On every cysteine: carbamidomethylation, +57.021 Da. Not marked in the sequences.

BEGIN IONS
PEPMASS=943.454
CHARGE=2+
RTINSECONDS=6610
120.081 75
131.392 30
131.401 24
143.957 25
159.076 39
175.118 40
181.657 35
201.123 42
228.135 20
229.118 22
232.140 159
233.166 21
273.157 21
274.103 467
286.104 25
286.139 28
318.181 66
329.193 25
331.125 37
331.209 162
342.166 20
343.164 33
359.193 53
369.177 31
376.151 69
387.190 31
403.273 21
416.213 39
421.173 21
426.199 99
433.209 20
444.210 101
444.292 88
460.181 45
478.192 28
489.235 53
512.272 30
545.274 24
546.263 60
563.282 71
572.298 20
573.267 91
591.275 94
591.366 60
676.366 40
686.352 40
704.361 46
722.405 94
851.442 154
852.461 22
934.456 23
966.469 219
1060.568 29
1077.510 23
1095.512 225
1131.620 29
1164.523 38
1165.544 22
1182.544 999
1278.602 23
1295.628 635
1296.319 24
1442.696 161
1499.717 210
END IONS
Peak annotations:
120.081: imm F
159.076: b2
175.118: y1
201.123: LS internal
229.118: DL internal
232.140: y2
274.103: b3
286.139: GDL internal
318.181: LGF internal
331.209: y3
343.164: GDLG internal
359.193: a4
369.177: b4-H2O
387.190: b4
416.213: a5
426.199: b5-H2O
433.209: DLGF internal
444.210: b5
444.292: y4
563.282: a6
573.267: b6-H2O
591.275: b6
591.366: y5
676.366: a7
686.352: b7-H2O
704.361: b7
722.405: y6
851.442: y7
934.456: p-H2O++
966.469: y8
1077.510: y9-H2O
1095.512: y9
1182.544: y10
1278.602: y11-NH3
1295.628: y11
1442.696: y12
1499.717: y13
Rank 1: TGDLGFLSEDEMFIVGR - 99%
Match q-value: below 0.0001; Taxon: Mycobacterium tuberculosis; Measured neutral mass: 1884.893 Da; Order taken from the database: T1-G2

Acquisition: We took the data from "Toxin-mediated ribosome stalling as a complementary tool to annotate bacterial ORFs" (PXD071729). Sample source (organism): Mycobacterium tuberculosis H37Rv. The digesting enzyme was trypsin. Mass spectrometer: Orbitrap Eclipse.